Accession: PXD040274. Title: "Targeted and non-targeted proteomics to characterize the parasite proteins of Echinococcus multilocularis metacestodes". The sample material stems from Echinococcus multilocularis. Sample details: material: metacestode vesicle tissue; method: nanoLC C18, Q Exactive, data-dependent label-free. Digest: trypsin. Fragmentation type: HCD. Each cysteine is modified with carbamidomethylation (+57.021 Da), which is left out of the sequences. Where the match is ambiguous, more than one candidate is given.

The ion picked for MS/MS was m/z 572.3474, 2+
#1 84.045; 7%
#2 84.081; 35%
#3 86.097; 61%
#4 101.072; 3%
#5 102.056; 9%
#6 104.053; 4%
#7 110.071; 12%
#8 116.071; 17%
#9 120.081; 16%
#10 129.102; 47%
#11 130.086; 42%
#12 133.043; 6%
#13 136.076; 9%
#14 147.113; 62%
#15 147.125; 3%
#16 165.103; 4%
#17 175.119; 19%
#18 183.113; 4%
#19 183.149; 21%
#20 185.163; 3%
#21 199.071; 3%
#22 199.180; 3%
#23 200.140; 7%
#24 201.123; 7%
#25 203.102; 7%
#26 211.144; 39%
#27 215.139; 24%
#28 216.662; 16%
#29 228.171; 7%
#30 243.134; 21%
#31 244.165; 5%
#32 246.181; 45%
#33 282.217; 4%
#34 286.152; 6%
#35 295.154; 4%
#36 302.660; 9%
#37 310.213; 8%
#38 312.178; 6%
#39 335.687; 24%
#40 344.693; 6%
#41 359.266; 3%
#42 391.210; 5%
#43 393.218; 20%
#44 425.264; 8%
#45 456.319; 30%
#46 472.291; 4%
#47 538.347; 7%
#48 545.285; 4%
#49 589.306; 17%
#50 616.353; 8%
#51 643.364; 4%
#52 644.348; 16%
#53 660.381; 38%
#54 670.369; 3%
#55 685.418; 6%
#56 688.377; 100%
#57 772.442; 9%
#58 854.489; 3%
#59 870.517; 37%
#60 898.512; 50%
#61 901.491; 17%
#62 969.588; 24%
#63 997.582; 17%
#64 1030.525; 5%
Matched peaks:
| m/z | ion |
|---|---|
| 147.113 | y1 |
| 246.181 | y2 |
| 359.266 | y3 |
| 456.319 | y4 |
| 391.210 | b3 |
| 589.306 | b5 |
| 295.154 | b5 2+ |
| 688.377 | b6 |
| 344.693 | b6 2+ |
| 393.218 | b7 2+ |
| 898.512 | b8 |
| 997.582 | b9 |
| 129.102 | y1-H2O |
| 130.086 | y1-NH3 |
| 228.171 | y2-H2O |
| 286.152 | b5-H2O 2+ |
| 670.369 | b6-H2O |
| 335.687 | b6-H2O 2+ |
| 660.381 | a6 |
| 870.517 | a8 |
| 969.588 | a9 |
| 183.113 | int(TV-H2O) |
| 183.149 | int(PL-CO) |
| 201.123 | int(TV) |
| 211.144 | int(PL) |
| 310.213 | int(VPL) |
| 84.081 | Imm-K-NH3 |
| 86.097 | Imm-L/I |
| 120.081 | Imm-F |
Best match: RSFPTVPLVK (prob. 0.99)
Share of listed intensity explained: 73% | Bond coverage: 6 of 9 | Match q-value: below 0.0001 | Protein: UTP--glucose-1-phosphate uridylyltransferase (EmuJ_000843500, A0A068Y7S5)